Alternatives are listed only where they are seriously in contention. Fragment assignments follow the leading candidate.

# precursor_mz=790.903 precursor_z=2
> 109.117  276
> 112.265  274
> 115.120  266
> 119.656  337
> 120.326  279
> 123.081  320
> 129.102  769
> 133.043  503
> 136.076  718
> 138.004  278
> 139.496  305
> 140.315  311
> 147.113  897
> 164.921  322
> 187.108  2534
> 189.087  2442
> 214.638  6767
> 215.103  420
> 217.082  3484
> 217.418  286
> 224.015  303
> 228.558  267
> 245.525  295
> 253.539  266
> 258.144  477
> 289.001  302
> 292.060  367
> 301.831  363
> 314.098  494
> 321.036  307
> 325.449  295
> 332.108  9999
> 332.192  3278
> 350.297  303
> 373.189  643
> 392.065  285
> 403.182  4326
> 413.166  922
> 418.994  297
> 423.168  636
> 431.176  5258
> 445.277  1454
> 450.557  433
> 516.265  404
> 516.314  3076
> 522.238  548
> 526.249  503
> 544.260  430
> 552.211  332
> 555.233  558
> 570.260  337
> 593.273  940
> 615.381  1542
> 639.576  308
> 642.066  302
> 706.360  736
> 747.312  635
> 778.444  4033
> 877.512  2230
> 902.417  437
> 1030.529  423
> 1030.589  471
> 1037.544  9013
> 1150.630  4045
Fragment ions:
y(1) +K: 147.113
y(3) +GQ: 332.192
y(4) +I: 445.277
y(5) +A: 516.314
y(6) +V: 615.381
y(7) +Y: 778.444
y(8) +V: 877.512
y(9) +C[+57.0215]: 1037.544
y(10) +I: 1150.630
b(2) +SE: 217.082
b(3) +D: 332.108
b(4) +V: 431.176
b(5) +I: 544.260
y(1)-H2O: 129.102
y(2)-NH3: 258.144
b(3)-H2O: 314.098
b(4)-H2O: 413.166
b(5)-H2O: 526.249
a(2): 189.087
a(4): 403.182
a(5): 516.265
internal DV-CO: 187.108
internal DV: 215.103
internal VIC[+57.0215]: 373.189
internal C[+57.0215]VY: 423.168
internal C[+57.0215]VYV: 522.238
immonium C(cam): 133.043
immonium Y: 136.076
Top candidate: SEDVIC[+57.0215]VYVAIGQK (0.99)
Formula: C69H113N17O23S; Calculated mass: 1579.7916 Da; Matched intensity: 77%; Bond coverage: 11 of 13; From protein: ATP synthase subunit alpha (atpA, P27179); Taxon: Synechocystis sp.; Stretches of unproven order: S1-E2, G12-Q13

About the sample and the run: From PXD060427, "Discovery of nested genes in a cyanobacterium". Material from Synechocystis sp. PCC 6803 was analysed. The sample: strain: PCC 6803; material: cells; genotype: wild type with plasmid pVZ322S expressing Chr1_116115-3xFLAG; treatment: bait: Chr1_116115-3xFLAG; time: 24 h after rhamnose induction; medium: CD medium (high-density cultivation); extract: anti-FLAG co-immunoprecipitation eluate. Digested with trypsin. Measurements were performed with Q Exactive HF as the instrument. The peak lists were processed by MaxQuant, which moves fragments of known charge to their 1+ m/z.